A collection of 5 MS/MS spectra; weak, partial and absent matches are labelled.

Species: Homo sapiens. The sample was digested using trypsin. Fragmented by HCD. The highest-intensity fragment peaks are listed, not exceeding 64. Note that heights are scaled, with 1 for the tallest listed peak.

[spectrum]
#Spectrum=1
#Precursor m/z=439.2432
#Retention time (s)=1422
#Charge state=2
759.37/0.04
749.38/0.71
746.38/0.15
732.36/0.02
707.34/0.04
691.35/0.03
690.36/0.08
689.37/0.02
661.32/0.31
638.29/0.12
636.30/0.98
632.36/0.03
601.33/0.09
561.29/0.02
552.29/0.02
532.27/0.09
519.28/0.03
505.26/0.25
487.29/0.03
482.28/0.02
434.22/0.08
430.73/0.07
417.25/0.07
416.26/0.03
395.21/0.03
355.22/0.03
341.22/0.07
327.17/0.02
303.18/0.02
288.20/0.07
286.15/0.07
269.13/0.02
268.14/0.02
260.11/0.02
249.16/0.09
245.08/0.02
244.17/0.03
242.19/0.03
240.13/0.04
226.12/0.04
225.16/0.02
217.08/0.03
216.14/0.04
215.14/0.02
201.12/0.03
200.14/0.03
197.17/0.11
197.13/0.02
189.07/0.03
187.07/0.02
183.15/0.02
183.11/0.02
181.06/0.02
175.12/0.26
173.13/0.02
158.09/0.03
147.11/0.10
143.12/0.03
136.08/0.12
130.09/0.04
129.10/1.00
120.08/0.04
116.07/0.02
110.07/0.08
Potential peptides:
  KLMAMQR 0.99
Bonds covered: 6 of 6
Identified fragments:
* 636.30 = y5+
* 749.38 = y6+
* 175.12 = y1+
* 505.26 = y4+
* 434.22 = y3+
* 286.15 = y2-NH3+
* 430.73 = precursor-NH3++
* 158.09 = y1-NH3+
* 242.19 = b2+
* 355.22 = b3-H2O+
* 225.16 = b2-NH3+
* 303.18 = y2+
* 732.36 = y6-NH3+
* 260.11 = internal MQ

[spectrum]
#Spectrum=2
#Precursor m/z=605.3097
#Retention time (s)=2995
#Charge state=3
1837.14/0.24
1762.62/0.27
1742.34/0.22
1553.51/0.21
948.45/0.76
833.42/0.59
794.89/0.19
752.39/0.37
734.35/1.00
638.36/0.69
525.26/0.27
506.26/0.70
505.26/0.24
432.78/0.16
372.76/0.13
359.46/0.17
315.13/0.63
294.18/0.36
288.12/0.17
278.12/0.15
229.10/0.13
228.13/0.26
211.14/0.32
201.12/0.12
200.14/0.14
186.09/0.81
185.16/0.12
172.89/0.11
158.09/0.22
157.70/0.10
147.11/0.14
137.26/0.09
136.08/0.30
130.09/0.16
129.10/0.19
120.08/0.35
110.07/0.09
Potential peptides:
  NAEPLINLDVNNPDFK at M+1 0.90
Bonds covered: 11 of 15
Organism: Homo sapiens
Identified fragments:
* 734.35 = y6+
* 186.09 = b2+
* 948.45 = y8+
* 506.26 = y4+
* 638.36 = b6+
* 315.13 = b3+
* 833.42 = y7+
* 752.39 = b7+
* 294.18 = y2+
* 120.08 = imm. F
* 211.14 = internal PL
* 525.26 = b5+
* 228.13 = internal IN
* 158.09 = a2+
* 129.10 = y1-H2O+
* 130.09 = y1-NH3+
* 147.11 = y1+
* 229.10 = internal NN

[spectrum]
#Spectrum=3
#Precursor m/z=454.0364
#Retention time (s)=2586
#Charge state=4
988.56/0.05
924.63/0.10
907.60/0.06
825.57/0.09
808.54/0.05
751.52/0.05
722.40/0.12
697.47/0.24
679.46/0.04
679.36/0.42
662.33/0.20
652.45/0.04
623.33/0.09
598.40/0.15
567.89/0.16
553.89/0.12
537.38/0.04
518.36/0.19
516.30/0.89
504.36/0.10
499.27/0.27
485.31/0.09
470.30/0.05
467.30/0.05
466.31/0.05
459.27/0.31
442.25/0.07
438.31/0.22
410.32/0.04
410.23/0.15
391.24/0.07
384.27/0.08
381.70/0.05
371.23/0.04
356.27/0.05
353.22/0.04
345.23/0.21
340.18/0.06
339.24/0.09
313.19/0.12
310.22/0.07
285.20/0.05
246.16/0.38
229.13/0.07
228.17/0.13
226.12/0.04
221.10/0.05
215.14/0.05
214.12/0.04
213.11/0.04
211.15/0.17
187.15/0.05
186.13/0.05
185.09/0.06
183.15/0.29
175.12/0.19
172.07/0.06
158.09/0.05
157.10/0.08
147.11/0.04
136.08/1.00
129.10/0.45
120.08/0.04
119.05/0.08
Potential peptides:
  VKGVTIVKPIVYGNVAR 0.98
Bonds covered: 14 of 16
Organism: Homo sapiens
Identified fragments:
* 136.08 = imm. Y
* 516.30 = y5+
* 129.10 = internal GV-CO
* 679.36 = y6+
* 246.16 = y2+
* 459.27 = y4+
* 499.27 = y5-NH3+
* 697.47 = b7+
* 438.31 = internal IVKP
* 345.23 = y3+
* 662.33 = y6-NH3+
* 518.36 = b10++
* 175.12 = y1+
* 211.15 = b2-NH3+
* 567.89 = b11++
* 598.40 = b6+
* 228.17 = b2+
* 825.57 = b8+
* 339.24 = internal KPI
* 485.31 = b5+
* 157.10 = internal GV
* 384.27 = b4+
* 310.22 = internal PIV
* 442.25 = y4-NH3+
* 229.13 = y2-NH3+
* 340.18 = y6++
* 172.07 = internal GN
* 285.20 = b3+
* 187.15 = internal TI-CO
* 356.27 = a4+
* 467.30 = b5-H2O+
* 988.56 = y9+
* 215.14 = internal TI
* 221.10 = internal YG
* 158.09 = y1-NH3+
* 186.13 = internal KG
* 808.54 = b8-NH3+
* 214.12 = internal NV
* 371.23 = internal GVTI
* 679.46 = b7-H2O+

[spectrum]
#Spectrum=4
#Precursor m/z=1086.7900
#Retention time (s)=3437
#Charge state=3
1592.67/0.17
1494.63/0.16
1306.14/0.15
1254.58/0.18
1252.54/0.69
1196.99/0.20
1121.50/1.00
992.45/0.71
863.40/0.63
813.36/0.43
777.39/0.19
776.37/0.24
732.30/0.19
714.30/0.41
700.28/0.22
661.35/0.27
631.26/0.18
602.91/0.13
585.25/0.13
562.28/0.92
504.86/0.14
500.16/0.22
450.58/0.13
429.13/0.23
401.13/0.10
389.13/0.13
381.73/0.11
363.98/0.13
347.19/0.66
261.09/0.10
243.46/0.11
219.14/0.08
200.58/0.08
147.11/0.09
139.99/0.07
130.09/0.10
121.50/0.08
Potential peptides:
  ESDDALTVNEETSEENNQMEESDVSQAEK at M+1 0.85
Bonds covered: 12 of 28
Organism: Homo sapiens
Identified fragments:
* 1121.50 = y10+
* 562.28 = y5+
* 992.45 = y9+
* 1252.54 = y11+
* 347.19 = y3+
* 863.40 = y8+
* 813.36 = b8-H2O+
* 714.30 = b7-H2O+
* 661.35 = y6+
* 776.37 = y7+
* 429.13 = b4-H2O+
* 500.16 = b5-H2O+
* 732.30 = b7+
* 631.26 = b6+
* 1494.63 = y13+
* 389.13 = internal SDDA
* 261.09 = internal ME
* 130.09 = y1-NH3+
* 147.11 = y1+

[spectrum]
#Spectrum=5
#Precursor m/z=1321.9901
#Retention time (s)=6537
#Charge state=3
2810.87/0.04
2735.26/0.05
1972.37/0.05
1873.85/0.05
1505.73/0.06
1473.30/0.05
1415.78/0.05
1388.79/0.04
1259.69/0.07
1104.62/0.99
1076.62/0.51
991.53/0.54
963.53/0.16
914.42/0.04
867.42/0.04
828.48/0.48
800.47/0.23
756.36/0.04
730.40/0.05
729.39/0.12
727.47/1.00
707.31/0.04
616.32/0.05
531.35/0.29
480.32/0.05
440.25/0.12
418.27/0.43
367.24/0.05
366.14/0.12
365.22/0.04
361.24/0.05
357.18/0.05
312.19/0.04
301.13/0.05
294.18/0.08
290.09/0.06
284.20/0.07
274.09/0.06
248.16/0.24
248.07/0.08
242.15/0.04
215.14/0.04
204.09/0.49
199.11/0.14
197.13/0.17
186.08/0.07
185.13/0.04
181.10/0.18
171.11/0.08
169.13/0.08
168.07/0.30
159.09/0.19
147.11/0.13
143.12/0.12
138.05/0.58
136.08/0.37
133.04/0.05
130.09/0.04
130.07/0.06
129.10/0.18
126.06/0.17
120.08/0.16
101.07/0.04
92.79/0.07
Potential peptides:
  RVSWSLVYLPTIQSC[+57.0215]WNYGFSC[+57.0215]SSDELPVLGLTK at M+1 0.80
  RVSWSLVYLPTIQSC[+57.0215]WN[+0.9840]YGFSC[+57.0215]SSDELPVLGLTK 0.05
Either deamidation, or the instrument picked a heavier isotope.
Organism: Homo sapiens
Identified fragments under the best match:
* 727.47 = y7+
* 1104.62 = b9+
* 991.53 = b8+
* 1076.62 = a9+
* 828.48 = b7+
* 418.27 = y4+
* 136.08 = imm. Y
* 531.35 = y5+
* 248.16 = y2+
* 159.09 = imm. W
* 181.10 = internal PT-H2O
* 129.10 = y1-H2O+
* 197.13 = internal PV
* 120.08 = b2-NH3++
* 963.53 = a8+
* 199.11 = internal PT
* 147.11 = y1+
* 143.12 = internal LG-CO
* 169.13 = internal PV-CO
* 294.18 = internal LPT-H2O
* 248.07 = internal SC[+57.0215]
* 171.11 = internal LG
* 284.20 = internal LGL
* 367.24 = internal PVLG
* 133.04 = imm. C(cam)
* 361.24 = y3+
* 616.32 = b5+
* 301.13 = internal WN
* 480.32 = internal PVLGL
* 130.09 = y1-NH3+
* 215.14 = internal TI
* 242.15 = internal IQ
* 101.07 = imm. Q
* 312.19 = internal LPT